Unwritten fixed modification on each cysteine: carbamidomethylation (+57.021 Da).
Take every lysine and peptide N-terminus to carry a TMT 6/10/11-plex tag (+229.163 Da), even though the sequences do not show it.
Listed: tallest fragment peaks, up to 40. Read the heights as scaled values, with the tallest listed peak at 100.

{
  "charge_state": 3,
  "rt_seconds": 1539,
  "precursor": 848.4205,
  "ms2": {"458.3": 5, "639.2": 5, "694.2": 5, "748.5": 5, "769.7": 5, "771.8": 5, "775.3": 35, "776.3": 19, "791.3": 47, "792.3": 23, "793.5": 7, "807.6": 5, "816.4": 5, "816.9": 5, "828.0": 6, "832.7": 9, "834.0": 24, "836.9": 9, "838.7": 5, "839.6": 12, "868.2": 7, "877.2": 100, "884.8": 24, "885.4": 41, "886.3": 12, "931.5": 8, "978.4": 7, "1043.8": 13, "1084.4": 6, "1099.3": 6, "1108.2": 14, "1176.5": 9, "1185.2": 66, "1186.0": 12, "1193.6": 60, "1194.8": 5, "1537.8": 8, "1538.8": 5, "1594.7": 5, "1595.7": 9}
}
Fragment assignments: 791.3 y(7) | 885.4 y(17)++ | 1043.8 y(20)++ +TTD | 1108.2 y(21)++ +E | 458.3 b(2) +VE | 775.3 b(5) +TTD | 931.5 b(7) +GV | 877.2 b(15)++ | 1084.4 b(19)++ | 1185.2 b(21)++ +SD | 748.5 y(14)-H2O++ | 1594.7 y(15)-H2O | 1595.7 y(15)-NH3 | 1176.5 b(21)-H2O++ or b(21)-NH3++ | 776.3 b(5) 13C | 792.3 y(7) 13C
Call: VETTDGVVQLSGTVDSQAQSDR with a sodium ion in place of a proton (+21.982 Da) (unlocalised) (confidence 0.40); or anything else (confidence 0.60)
Precursor neutral mass: 2542.240 Da

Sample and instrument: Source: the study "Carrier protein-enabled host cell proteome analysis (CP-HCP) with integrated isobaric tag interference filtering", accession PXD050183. organism=Escherichia coli. Experimental condition: strain: DH5-alpha; material: cell lysate digest; medium: LB broth. The proteins had been digested by trypsin. Fragmentation by CID; spectra measured on Orbitrap Fusion. The fragment scans are low resolution (about ±0.5 m/z).